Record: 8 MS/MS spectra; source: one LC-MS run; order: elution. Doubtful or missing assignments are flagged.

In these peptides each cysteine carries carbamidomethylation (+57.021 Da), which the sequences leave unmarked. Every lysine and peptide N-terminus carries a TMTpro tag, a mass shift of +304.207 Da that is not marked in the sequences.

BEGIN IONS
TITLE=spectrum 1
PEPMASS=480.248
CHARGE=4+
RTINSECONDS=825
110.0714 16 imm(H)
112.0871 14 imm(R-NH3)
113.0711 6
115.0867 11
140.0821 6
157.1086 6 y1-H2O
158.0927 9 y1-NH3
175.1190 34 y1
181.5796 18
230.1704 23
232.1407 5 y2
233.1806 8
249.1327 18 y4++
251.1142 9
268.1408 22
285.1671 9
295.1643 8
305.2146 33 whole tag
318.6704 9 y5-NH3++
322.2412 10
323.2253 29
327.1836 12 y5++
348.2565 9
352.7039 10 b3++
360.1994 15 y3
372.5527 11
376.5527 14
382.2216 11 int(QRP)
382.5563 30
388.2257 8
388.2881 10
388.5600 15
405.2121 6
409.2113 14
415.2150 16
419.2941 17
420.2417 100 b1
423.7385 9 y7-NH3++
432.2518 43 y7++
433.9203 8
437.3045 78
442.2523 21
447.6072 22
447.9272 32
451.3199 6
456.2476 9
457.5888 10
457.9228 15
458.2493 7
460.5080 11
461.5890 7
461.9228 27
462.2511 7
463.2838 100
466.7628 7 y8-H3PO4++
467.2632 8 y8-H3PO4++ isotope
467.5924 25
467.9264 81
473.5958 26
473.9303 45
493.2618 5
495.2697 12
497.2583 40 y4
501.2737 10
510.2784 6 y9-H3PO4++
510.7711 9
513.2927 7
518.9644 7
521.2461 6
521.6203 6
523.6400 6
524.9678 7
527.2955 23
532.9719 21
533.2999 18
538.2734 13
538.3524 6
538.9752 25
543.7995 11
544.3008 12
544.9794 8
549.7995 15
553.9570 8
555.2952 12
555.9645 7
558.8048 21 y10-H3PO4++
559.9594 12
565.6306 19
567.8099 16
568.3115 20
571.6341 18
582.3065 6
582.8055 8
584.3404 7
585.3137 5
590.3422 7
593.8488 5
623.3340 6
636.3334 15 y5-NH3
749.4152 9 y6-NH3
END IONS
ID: DQRPSS(+79.97)PIRHQGR (95%)
Explained intensity: 27%; Protein's organism: Homo sapiens

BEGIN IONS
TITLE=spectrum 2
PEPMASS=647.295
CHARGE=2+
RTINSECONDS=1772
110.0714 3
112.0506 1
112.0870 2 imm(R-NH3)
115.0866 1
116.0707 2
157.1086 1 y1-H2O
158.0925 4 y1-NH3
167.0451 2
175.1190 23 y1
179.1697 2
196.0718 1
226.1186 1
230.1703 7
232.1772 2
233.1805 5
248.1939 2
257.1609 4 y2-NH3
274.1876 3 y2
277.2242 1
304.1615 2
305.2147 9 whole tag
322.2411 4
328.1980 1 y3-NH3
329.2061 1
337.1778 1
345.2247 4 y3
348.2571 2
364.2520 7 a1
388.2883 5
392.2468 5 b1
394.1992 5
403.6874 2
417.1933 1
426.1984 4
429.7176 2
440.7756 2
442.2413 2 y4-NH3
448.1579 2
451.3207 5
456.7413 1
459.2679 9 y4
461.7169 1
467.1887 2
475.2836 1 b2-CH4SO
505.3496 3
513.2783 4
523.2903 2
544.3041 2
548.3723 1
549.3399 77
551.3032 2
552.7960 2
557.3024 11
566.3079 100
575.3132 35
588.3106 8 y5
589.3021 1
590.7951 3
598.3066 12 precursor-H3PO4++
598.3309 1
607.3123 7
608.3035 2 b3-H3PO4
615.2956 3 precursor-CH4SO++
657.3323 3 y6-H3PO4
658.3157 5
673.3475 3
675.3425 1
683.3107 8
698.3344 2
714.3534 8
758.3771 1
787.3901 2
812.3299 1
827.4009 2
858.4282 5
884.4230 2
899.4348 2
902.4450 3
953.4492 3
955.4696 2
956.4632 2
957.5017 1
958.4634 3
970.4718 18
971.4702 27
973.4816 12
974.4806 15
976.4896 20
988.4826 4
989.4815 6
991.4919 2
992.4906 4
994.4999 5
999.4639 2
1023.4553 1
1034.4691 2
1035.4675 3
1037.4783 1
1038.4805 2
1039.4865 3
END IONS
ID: SM(+15.99)S(+79.97)ENAVR (55%); else S(+79.97)M(+15.99)SENAVR (35%)
The fragments leave the site open.
Protein's organism: Homo sapiens

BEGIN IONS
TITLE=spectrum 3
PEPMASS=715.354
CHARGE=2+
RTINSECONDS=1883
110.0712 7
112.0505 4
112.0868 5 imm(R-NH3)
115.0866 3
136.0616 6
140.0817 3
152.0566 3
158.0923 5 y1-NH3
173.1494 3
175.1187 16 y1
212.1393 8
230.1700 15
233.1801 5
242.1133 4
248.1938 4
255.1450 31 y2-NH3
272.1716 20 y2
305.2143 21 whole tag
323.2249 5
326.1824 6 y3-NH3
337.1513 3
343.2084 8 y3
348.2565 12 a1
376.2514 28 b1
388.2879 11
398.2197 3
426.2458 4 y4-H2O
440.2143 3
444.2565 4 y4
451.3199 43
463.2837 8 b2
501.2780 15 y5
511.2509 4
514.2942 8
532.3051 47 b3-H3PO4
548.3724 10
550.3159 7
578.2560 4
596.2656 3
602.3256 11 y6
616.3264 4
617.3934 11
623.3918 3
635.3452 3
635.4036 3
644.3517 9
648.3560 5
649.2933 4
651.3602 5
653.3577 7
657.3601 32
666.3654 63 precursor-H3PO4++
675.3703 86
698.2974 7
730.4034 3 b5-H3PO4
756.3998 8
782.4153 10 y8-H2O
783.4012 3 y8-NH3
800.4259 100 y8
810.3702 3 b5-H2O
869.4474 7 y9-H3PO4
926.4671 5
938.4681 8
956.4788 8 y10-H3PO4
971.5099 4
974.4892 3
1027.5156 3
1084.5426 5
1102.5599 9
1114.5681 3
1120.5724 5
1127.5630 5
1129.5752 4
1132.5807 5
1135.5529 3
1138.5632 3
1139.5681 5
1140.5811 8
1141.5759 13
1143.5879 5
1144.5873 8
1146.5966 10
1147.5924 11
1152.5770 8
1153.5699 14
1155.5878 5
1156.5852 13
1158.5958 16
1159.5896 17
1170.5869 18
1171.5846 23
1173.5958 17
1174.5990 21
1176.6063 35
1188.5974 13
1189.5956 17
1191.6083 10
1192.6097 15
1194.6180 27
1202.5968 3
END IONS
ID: ASS(+79.97)PTTGTAPR (99%)
Explained intensity: 37%; Protein's organism: Homo sapiens

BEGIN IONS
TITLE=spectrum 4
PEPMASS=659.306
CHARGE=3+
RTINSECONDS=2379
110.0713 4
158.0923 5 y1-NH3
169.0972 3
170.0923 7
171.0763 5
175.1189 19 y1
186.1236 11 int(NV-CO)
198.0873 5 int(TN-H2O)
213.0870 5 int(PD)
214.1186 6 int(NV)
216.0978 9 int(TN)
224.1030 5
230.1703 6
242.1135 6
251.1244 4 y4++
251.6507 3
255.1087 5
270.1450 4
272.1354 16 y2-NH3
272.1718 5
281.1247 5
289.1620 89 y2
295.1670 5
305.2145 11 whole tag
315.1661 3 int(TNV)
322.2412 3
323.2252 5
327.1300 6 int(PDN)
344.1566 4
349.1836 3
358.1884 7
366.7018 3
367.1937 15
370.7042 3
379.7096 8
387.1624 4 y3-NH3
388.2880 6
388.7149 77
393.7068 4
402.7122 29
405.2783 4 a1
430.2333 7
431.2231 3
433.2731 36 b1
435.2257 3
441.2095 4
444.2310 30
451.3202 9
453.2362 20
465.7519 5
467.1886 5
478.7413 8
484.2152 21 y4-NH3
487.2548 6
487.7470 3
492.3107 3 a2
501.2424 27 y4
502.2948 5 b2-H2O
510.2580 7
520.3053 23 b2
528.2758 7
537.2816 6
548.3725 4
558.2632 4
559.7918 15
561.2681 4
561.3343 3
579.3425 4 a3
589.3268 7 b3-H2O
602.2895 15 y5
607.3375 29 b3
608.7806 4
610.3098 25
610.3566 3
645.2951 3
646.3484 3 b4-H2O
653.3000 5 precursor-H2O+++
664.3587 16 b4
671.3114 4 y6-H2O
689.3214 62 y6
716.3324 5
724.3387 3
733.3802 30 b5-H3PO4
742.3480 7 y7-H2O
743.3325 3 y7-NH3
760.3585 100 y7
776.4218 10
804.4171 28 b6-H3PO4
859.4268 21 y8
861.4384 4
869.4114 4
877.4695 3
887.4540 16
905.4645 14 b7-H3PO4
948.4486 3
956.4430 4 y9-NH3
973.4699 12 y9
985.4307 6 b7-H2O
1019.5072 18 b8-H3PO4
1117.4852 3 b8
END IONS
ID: QSSGS(+79.97)ATNVASTPDNR (95%)
Explained intensity: 60%; Protein's organism: Homo sapiens

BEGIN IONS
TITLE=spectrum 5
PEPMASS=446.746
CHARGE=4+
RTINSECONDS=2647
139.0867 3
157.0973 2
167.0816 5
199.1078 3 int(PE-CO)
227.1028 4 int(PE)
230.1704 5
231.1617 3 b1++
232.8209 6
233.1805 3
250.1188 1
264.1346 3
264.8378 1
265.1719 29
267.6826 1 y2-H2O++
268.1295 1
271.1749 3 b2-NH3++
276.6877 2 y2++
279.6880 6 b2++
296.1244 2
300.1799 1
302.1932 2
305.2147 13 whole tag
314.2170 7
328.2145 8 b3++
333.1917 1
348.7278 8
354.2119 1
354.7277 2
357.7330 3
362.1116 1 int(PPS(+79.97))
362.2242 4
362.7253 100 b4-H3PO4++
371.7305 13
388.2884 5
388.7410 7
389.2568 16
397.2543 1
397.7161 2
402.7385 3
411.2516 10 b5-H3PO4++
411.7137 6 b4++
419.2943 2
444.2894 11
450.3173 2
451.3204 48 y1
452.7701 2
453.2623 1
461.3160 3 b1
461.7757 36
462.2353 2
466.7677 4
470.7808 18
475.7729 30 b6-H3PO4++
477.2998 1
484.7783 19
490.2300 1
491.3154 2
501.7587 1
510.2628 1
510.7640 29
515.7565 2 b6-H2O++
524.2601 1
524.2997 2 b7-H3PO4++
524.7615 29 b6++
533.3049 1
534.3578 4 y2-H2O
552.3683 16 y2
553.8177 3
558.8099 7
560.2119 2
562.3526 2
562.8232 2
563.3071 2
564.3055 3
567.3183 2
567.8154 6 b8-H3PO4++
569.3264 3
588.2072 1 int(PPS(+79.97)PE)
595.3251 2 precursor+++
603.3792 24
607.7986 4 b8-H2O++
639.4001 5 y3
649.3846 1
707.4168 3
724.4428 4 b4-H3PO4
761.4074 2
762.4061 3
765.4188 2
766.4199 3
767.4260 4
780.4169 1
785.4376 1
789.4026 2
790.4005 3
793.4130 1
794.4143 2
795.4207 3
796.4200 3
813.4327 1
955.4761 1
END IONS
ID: RPPS(+79.97)PEPSTK (99%)
Explained intensity: 47%; Protein's organism: Homo sapiens

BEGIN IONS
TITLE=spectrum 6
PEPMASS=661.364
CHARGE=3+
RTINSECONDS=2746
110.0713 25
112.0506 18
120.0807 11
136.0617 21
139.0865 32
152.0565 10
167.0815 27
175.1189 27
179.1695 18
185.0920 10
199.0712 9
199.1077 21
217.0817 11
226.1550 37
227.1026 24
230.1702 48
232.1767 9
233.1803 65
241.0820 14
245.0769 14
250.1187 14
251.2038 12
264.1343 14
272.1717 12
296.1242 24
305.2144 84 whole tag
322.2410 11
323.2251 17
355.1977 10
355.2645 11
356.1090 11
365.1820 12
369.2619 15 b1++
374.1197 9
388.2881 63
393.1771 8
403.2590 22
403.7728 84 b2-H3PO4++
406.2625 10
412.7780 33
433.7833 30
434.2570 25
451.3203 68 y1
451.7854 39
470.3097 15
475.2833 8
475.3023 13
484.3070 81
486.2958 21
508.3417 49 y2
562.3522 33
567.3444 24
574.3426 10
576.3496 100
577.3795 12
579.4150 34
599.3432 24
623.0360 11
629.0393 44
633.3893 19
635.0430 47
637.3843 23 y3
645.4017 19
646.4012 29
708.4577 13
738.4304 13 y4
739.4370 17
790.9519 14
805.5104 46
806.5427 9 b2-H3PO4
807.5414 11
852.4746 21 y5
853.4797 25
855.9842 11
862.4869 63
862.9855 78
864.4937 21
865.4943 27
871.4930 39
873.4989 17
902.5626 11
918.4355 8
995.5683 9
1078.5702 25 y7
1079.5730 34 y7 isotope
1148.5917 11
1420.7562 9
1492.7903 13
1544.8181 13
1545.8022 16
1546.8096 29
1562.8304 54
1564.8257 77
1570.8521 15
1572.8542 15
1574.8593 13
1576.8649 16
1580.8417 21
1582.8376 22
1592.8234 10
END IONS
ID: KS(+79.97)PENTEGK (90%)
Explained intensity: 17%; Protein's organism: Homo sapiens

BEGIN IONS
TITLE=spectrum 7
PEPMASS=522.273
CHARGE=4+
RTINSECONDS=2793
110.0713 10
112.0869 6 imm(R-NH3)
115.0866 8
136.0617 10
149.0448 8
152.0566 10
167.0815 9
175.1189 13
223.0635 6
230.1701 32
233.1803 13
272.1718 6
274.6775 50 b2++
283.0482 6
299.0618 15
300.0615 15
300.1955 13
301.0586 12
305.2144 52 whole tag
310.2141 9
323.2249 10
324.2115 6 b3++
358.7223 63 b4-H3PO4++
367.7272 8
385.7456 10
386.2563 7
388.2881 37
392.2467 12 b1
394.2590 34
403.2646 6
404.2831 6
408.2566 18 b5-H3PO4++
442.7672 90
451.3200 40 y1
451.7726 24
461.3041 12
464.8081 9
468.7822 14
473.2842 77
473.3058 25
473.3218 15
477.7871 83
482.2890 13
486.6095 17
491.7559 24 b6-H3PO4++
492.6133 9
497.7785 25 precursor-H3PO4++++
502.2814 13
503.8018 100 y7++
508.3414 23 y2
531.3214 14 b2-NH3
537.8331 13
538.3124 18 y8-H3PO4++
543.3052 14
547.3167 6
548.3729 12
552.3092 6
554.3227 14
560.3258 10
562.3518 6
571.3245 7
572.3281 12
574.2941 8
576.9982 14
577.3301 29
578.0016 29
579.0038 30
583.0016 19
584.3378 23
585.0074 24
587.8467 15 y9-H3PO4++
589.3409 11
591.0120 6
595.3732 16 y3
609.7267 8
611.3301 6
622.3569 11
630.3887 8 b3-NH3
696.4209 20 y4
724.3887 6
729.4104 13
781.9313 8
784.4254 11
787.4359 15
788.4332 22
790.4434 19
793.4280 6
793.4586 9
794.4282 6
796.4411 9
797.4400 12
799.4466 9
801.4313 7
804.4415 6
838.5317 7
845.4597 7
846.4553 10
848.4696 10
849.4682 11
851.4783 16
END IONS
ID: SRVS(+79.97)VS(+79.97)PGRTSGK (99%)
Explained intensity: 29%; Protein's organism: Homo sapiens

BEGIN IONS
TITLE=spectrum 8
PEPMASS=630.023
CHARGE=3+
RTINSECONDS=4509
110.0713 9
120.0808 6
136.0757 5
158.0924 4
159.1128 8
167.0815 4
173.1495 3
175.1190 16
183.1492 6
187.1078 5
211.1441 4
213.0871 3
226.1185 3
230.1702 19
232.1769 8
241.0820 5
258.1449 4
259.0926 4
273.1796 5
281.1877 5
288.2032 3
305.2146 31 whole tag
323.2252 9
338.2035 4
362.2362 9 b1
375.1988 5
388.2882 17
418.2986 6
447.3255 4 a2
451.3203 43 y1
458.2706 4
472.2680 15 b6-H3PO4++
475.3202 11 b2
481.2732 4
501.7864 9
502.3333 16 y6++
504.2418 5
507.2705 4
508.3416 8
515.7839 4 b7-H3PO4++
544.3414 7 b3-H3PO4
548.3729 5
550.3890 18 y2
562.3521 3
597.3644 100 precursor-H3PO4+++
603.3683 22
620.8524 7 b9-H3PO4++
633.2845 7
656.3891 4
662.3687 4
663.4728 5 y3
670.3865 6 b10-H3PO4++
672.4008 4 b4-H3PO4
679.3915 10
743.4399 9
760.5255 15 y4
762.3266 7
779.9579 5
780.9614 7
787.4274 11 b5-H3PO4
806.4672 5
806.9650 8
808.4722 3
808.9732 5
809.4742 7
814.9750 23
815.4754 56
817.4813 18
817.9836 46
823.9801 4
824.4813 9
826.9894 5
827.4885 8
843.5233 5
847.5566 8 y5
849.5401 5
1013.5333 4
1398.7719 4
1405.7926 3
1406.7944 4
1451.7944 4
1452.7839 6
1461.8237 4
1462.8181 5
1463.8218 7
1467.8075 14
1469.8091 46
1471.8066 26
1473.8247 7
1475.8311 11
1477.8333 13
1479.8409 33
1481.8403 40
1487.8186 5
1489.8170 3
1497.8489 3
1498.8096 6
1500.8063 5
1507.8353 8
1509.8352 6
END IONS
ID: GIS(+79.97)QDRSPLVK (98%)
Explained intensity: 29%; Protein's organism: Homo sapiens

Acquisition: The sample was taken from Homo sapiens. The digest was prepared with trypsin. The instrument in this experiment was Orbitrap Fusion Lumos; ions were fragmented by HCD.